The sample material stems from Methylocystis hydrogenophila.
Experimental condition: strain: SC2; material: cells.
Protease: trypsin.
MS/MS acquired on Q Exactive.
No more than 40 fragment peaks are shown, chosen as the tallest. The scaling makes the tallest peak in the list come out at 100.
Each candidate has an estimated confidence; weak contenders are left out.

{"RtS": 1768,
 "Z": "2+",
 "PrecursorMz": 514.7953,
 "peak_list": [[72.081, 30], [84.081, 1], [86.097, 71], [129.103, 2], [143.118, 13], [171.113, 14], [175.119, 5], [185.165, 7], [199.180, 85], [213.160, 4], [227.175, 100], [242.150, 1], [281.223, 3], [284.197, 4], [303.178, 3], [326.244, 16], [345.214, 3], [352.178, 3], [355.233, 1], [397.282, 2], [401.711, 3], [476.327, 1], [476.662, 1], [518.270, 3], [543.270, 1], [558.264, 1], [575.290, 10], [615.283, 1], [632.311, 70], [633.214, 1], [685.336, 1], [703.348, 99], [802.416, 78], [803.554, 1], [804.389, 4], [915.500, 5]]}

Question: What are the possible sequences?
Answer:
#1 LLVAGGSQGAR (0.99)

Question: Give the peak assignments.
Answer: y1 +R (175.12) | y3 +GA (303.18) | y5 +SQ (518.27) | y6 +G (575.29) | y7 +G (632.31) | y8 +A (703.35) | y8++ (352.18) | y9 +V (802.42) | y9++ (401.71) | y10 +L (915.50) | b2 +LL (227.18) | b3 +V (326.24) | b4 +A (397.28) | y6-NH3 (558.26) | y7-NH3 (615.28) | y8-H2O (685.34) | a2 (199.18) | int(VA-CO) (143.12) | int(VA) (171.11) | int(LV-CO) (185.17) | int(LV) (213.16) | int(LVA) (284.20) | imm(V) (72.08) | imm(L/I) (86.10)

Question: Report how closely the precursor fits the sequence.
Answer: The m/z should be 514.7960 in theory, so the error is -1.4 ppm.

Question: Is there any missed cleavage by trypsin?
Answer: The peptide contains none.